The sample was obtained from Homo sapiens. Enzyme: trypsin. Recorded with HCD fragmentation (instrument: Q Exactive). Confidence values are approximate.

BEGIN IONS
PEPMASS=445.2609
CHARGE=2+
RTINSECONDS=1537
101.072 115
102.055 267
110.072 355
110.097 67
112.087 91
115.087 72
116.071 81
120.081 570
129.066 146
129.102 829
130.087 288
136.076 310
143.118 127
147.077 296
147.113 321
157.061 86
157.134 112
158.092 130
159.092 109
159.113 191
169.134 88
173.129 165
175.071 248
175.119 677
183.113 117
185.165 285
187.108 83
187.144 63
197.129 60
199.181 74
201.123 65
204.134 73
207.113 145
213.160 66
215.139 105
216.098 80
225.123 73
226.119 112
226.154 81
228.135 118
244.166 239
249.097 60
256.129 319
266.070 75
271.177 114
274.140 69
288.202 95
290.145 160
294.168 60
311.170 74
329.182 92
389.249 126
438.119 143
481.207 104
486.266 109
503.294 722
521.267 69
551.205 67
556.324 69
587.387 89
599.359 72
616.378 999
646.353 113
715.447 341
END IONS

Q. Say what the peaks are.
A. Imm-R-NH3 112.087 | a2 147.077 | b2-H2O 157.061 | y1-NH3 158.092 | b2 175.071 | y1 175.119 | b3-H2O 256.129 | y2-NH3 271.177 | b3 274.140 | y2 288.202 | internal INT-H2O 311.170 | internal INT 329.182 | y3 389.249 | y4-NH3 486.266 | y4 503.294 | y5 616.378 | y6 715.447

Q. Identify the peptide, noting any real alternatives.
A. {"SSVINTLR": "99%"}

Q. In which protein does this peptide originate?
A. Nucleolar GTP-binding protein 2 (GNL2, Q13823), residues 324 to 331.

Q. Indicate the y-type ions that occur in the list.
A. y1, y2, y3, y4, y5 and y6.

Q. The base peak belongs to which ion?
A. The m/z 616.378 peak is y5, meaning the last 5 residues (INTLR), charge 1+.

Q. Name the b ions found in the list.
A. b2 and b3.